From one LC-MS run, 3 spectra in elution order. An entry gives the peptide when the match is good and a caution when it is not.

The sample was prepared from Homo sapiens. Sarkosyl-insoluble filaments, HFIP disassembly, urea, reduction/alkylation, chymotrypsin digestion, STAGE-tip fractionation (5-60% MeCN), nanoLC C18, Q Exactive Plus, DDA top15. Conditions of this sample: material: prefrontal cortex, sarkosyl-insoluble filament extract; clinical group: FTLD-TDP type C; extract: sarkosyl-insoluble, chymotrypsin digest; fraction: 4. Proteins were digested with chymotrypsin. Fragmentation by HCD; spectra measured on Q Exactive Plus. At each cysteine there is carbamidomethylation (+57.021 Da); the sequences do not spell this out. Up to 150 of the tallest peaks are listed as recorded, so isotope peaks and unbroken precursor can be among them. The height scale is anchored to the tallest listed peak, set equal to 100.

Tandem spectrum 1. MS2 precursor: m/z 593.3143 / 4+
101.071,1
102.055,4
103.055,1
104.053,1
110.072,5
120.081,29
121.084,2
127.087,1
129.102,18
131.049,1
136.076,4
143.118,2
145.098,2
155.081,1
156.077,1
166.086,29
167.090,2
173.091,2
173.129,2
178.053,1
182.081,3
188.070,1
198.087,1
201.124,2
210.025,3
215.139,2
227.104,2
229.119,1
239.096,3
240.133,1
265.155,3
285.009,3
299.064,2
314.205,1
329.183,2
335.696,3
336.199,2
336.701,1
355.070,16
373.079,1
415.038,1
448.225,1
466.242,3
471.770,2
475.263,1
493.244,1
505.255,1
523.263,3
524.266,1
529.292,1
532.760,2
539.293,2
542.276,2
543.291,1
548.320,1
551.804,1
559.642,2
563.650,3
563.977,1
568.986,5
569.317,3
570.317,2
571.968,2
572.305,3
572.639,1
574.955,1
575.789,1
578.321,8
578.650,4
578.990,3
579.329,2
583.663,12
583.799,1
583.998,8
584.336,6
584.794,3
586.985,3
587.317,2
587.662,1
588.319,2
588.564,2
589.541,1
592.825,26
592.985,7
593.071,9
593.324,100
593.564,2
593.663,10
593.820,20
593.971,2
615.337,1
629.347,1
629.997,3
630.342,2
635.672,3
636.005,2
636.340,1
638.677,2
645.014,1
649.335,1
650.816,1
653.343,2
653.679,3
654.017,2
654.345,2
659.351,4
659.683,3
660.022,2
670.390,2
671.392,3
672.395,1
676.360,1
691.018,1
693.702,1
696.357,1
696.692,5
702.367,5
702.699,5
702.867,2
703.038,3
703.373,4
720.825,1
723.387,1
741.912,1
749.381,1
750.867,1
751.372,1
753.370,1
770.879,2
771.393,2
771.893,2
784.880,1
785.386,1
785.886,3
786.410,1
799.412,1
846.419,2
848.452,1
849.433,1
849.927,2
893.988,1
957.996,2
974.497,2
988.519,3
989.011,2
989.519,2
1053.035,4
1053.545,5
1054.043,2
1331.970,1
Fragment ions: 166.086 = y1+, 265.155 = y2+, 329.183 = b4+, 466.242 = b5+, 523.263 = b6+, 846.419 = b9+, 974.497 = b10+, 551.804 = b11++, 702.367 = b14++, 563.977 = b17+++, 635.672 = b19+++, 988.519 = b20++, 659.351 = b20+++, 1053.035 = b21++, 448.225 = b5-H2O+, 505.255 = b6-H2O+, 543.291 = b11-NH3++, 588.564 = parent-H2O++++, 102.055 = imm(E), 104.053 = imm(M), 110.072 = imm(H), 120.081 = imm(F), 121.084 = imm(F) M+1, 167.090 = y1+ M+1, 524.266 = b6+ M+1, 636.005 = b19+++ M+1, 636.340 = b19+++ M+2, 659.683 = b20+++ M+1, 660.022 = b20+++ M+2, 702.867 = b14++ M+1, 1053.545 = b21++ M+1, 1054.043 = b21++ M+2
Interpretation: GGITHGPPEKKMGIKASNTAEVF at M+1, 99%
Intensity explained: 23%; Bonds covered: 12 of 22; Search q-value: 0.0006

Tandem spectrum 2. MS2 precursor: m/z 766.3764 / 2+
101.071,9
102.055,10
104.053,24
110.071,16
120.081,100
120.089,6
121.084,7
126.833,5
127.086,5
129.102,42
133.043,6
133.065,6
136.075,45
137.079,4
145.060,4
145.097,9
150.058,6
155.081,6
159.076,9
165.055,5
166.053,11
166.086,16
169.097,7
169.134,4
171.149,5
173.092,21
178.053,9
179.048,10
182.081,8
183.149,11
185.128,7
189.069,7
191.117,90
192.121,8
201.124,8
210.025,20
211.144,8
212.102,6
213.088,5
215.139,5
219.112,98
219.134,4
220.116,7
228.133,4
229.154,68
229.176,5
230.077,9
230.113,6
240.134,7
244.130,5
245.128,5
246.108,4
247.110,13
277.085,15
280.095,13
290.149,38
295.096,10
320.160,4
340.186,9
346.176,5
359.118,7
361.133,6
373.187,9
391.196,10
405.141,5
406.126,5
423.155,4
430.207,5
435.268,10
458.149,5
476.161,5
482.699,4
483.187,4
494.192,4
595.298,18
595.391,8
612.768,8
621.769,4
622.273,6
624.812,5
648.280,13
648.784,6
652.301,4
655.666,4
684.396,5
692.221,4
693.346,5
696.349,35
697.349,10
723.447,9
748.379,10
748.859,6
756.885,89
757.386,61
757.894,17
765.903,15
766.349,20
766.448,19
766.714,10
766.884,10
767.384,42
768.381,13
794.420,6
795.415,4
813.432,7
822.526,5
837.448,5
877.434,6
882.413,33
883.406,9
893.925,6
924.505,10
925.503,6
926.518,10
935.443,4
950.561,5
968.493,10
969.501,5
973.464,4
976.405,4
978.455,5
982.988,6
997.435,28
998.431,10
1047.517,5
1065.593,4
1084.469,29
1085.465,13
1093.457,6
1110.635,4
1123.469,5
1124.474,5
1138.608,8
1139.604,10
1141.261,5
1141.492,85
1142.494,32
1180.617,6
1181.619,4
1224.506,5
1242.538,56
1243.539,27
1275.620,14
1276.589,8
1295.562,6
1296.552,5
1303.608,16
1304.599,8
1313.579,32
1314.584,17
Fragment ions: 229.154 = y2+, 595.391 = y5+, 723.447 = y6+, 822.526 = y7+, 950.561 = y8+, 1065.593 = y9+, 1180.617 = y10+, 189.069 = b2+, 1093.457 = b9+, 1303.608 = b11+, 652.301 = b11++, 211.144 = y2-H2O+, 692.221 = b6-H2O+, 1275.620 = a11+, 101.071 = imm(Q), 104.053 = imm(M), 136.075 = imm(Y), 137.079 = imm(Y) M+1, 1181.619 = y10+ M+1
Interpretation: MGYN[+0.9840]DQVQRPIPL, 80% or MGYNDQ[+0.9840]VQRPIPL, 5%
The site of the modification is ambiguous.

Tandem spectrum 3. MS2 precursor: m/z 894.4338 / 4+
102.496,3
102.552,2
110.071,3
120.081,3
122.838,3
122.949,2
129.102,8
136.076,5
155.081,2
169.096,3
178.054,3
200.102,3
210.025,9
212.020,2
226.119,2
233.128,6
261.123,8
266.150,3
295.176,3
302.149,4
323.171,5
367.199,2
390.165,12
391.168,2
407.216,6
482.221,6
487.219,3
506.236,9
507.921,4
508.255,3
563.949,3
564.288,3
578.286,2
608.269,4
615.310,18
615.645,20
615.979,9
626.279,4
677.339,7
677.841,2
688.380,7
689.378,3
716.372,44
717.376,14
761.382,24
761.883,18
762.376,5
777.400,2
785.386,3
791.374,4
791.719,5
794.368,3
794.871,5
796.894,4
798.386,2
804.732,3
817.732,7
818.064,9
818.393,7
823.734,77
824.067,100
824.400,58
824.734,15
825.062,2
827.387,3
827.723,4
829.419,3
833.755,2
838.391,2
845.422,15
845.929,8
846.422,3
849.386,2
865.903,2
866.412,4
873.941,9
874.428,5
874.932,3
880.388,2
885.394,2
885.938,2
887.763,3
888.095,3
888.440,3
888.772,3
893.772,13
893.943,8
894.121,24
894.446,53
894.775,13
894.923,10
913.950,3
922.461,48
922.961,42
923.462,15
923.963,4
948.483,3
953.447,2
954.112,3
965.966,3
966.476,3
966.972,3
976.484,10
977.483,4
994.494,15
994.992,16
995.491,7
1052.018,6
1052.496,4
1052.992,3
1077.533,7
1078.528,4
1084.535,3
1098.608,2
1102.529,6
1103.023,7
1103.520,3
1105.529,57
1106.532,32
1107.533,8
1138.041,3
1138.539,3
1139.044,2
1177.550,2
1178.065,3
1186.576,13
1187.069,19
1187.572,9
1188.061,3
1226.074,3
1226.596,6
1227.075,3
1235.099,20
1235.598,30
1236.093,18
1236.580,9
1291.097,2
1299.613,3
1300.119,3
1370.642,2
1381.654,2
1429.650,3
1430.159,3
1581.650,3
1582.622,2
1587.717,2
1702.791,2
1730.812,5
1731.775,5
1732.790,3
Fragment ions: 578.286 = y11++, 677.339 = y13++, 761.382 = y15++, 507.921 = y15+++, 796.894 = y16++, 845.422 = y17++, 563.949 = y17+++, 873.941 = y18++, 922.461 = y19++, 615.310 = y19+++, 965.966 = y20++, 994.494 = y21++, 1052.018 = y22++, 1102.529 = y23++, 1138.041 = y24++, 1186.576 = y25++, 791.374 = y25+++, 1235.099 = y26++, 823.734 = y26+++, 1429.650 = y29++, 953.447 = y29+++, 506.236 = b4+, 302.149 = b5++, 716.372 = b6+, 407.216 = b7++, 976.484 = b8+, 1105.529 = b9+, 1299.613 = b11+, 1730.812 = b16+, 865.903 = b16++, 829.419 = y7-H2O+, 913.950 = y19-NH3++, 1177.550 = y25-H2O++, 1226.074 = y26-H2O++, 1226.596 = y26-NH3++, 688.380 = a6+, 1077.533 = a9+, 155.081 = internal PG, 169.096 = internal PA, 226.119 = internal GPA, 233.128 = internal YP-CO, 261.123 = internal YP, 266.150 = internal PPA, 323.171 = internal PGPA, 367.199 = internal PPAT, 390.165 = internal PYE, 482.221 = internal PPATD, 487.219 = internal PYEP, 136.076 = imm(Y), 391.168 = internal PYE M+1, 508.255 = y15+++ M+1, 564.288 = y17+++ M+1, 615.645 = y19+++ M+1, 615.979 = y19+++ M+2, 677.841 = y13++ M+1, 689.378 = a6+ M+1, 717.376 = b6+ M+1, 761.883 = y15++ M+1, 824.067 = y26+++ M+1, 824.400 = y26+++ M+2, 824.734 = y26+++ M+3, 845.929 = y17++ M+1, 866.412 = b16++ M+1, 922.961 = y19++ M+1, 923.462 = y19++ M+2, 923.963 = y19++ M+3, 966.476 = y20++ M+1, 966.972 = y20++ M+2, 977.483 = b8+ M+1, 994.992 = y21++ M+1, 995.491 = y21++ M+2, 1078.528 = a9+ M+1, 1103.023 = y23++ M+1, 1103.520 = y23++ M+2, 1106.532 = b9+ M+1, 1107.533 = b9+ M+2, 1138.539 = y24++ M+1, 1139.044 = y24++ M+2, 1187.069 = y25++ M+1, 1187.572 = y25++ M+2, 1235.598 = y26++ M+1, 1236.093 = y26++ M+2, 1430.159 = y29++ M+1
Interpretation: REGYPLPYEPPATDGSPGPAPAPTPGPGAGRRDSW at M+1, 99%
Intensity explained: 75%; Bonds covered: 19 of 34; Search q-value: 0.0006